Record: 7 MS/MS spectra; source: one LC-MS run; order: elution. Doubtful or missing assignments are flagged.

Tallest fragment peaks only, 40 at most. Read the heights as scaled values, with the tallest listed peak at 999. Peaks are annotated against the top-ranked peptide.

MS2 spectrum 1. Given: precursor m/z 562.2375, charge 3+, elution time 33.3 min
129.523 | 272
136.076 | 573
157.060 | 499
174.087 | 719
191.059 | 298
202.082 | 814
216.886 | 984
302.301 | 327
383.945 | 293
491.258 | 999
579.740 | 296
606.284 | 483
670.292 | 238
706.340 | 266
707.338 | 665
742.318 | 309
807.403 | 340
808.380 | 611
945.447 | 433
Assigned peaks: 491.26 y5, 606.28 y6 +N[Deamidated], 707.34 y7 +T, 808.38 y8 +T, 945.45 y9 +H, 670.29 y12^2+ +YAC[Carbamidomethyl], 742.32 y14^2+ +GS, 202.08 b2 +NS, 174.09 a2, 136.08 imm(Y)
Best hit: NSGSYAC[Carbamidomethyl]HTTN[Deamidated]SATGR
How sure: good, 90%

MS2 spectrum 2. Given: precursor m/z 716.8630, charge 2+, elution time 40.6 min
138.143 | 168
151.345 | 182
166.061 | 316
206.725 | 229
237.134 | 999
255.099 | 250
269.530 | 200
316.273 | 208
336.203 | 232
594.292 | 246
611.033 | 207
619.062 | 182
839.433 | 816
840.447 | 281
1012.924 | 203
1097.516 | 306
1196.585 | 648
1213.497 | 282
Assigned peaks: 839.43 y7, 1097.52 y9 +EE, 1196.59 y10 +V, 237.13 b2 +VH, 336.20 b3 +V, 594.29 b5 +EE
Best hit: VHVEEPHTETVR
How sure: good, 85%

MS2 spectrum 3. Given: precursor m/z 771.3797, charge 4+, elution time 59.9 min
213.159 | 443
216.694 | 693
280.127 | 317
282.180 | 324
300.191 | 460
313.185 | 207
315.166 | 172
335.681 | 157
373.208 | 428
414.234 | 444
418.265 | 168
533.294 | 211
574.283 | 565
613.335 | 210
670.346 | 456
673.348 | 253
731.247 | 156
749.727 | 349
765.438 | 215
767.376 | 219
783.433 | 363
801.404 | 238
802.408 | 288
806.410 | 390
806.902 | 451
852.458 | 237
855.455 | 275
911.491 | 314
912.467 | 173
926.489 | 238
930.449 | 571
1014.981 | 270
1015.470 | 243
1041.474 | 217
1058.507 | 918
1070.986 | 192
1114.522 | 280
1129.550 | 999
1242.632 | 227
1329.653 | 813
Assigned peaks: 418.27 y4, 533.29 y5 +D, 670.35 y6 +H, 335.68 y6^2+, 783.43 y7 +I, 911.49 y8 +Q, 806.41 y14^2+, 1014.98 y17^2+ +C[Carbamidomethyl]QE, 1114.52 y19^2+ +AQ, 315.17 b2 +EK[Carbamidomethyl], 414.23 b3 +V, 613.34 b5 +AQ, 855.46 b7 +LE, 926.49 b8 +A, 313.19 internal-AQL
Best hit: EK[Carbamidomethyl]VAQLEAQC[Carbamidomethyl]QEPC[Carbamidomethyl]KDTVQIHDITGK
How sure: speculative, 30%
Not ruled out: E[Carbamidomethyl]KVAQLEAQC[Carbamidomethyl]QEPC[Carbamidomethyl]KDTVQIHDITGK, speculative, 5%
Too few site-determining ions to place the modification firmly.

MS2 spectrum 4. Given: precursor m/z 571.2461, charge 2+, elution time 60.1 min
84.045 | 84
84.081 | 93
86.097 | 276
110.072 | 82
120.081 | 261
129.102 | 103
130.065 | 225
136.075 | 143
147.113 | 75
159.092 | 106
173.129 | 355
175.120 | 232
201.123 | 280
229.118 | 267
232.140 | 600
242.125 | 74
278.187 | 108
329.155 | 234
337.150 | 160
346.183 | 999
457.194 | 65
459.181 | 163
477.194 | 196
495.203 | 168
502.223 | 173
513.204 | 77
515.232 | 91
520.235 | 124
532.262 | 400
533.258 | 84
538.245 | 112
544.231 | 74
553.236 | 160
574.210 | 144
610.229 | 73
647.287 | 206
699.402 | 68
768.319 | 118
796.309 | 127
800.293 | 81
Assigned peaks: 175.12 y1 +R, 232.14 y2 +G, 346.18 y3 +N, 532.26 y4 +W, 647.29 y5 +D, 800.29 y6 +E[Cation:Al], 457.19 y7^2+ +L, 229.12 b2 +VE, 495.20 b4 +LE[Cation:Al], 610.23 b5 +D, 796.31 b6 +W, 329.16 y3-NH3, 515.23 y4-NH3, 513.20 y8-NH3^2+, 477.19 b4-H2O, 201.12 a2, 768.32 a6, 84.05 imm(E-H2O), 86.10 imm(L/I), 159.09 imm(W)
Best hit: VELEDWNGR and an aluminium ion in place of three protons (+23.958 Da), position not fixed by the fragments
How sure: good, 90%

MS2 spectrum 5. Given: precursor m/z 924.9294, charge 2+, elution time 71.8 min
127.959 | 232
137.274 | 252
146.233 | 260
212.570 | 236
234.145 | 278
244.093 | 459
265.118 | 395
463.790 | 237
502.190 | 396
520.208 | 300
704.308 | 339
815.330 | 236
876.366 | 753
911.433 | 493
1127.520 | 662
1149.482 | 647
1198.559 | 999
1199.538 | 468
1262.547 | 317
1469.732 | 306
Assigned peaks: 234.15 y2 +SK, 1127.52 y10, 1198.56 y11 +A, 520.21 b5-H2O, 265.12 a2
Best hit: EYSGTIASEANTYLN[Deamidated]SK
How sure: tentative, 55%
Not ruled out: EYSGTIASEAN[Deamidated]TYLNSK, speculative, 30%
Too few site-determining ions to place the modification firmly.

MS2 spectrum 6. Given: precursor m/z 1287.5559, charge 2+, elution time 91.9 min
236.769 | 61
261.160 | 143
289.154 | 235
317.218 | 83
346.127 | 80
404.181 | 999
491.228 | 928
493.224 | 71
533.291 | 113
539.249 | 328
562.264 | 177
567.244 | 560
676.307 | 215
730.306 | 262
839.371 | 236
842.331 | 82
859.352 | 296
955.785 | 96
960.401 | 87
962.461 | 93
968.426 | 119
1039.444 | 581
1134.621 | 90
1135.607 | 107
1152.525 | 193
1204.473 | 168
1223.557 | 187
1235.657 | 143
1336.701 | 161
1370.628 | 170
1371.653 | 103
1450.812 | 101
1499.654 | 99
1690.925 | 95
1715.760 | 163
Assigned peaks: 491.23 y4, 562.26 y5 +A, 676.31 y6 +N, 839.37 y7 +Y, 968.43 y8 +E, 1039.44 y9 +A, 1152.53 y10 +I, 1223.56 y11 +A, 1370.63 y12 +F, 1499.65 y13 +E, 1715.76 y15 +TD, 289.15 b2 +[Delta:H(2)C(2)]-VY, 404.18 b3 +D, 567.24 b4 +Y, 730.31 b5 +Y, 859.35 b6 +E, 960.40 b7 +T, 1204.47 b9 +DE, 261.16 a2, 539.25 a4, 346.13 internal-ETD
Best hit: [Delta:H(2)C(2)]-VYDYYETDEFAIAEYNAPC[Carbamidomethyl]SK
How sure: good, 90%

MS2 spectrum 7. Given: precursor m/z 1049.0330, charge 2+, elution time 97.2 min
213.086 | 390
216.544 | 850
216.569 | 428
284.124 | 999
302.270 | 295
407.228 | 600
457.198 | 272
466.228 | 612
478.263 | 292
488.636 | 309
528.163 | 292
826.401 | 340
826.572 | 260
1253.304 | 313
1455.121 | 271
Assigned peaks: 407.23 y3 +PYK, 478.26 y4 +A, 213.09 b2 +[Delta:H(2)C(2)]-AD, 284.12 b3 +A, 826.40 b9, 466.23 b5-H2O
Best hit: [Delta:H(2)C(2)]-ADAVTLDGGFIYEAGLAPYK
How sure: tentative, 40%

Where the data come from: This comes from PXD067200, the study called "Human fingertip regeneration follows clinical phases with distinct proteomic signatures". Sample species: Homo sapiens. Human fingertip amputations were treated with a silicone finger cap with a reservoir from which wound fluid was collected at regular intervals during regeneration. Wound fluid proteomes were profiled by gel-based LC-MS/MS to characterize four clinically defined regeneration phases (coagulation, hypergranulation, proliferation, epithelialization). Each wound fluid sample was separated on a gel and cut into several regions that were measured separately. Wound fluid proteins separated by gel; gel regions excised, reduced, alkylated, in-gel trypsin digested; retention time peptide standards spiked; nano-LC with trap column, 90 min gradient; Q Exactive HF data-dependent acquisition, label-free. Recorded for this sample: material: wound fluid; clinical group: fingertip amputation wound; treatment: silicone finger cap. Digestion was done with trypsin. Instrument for these spectra: Q Exactive HF.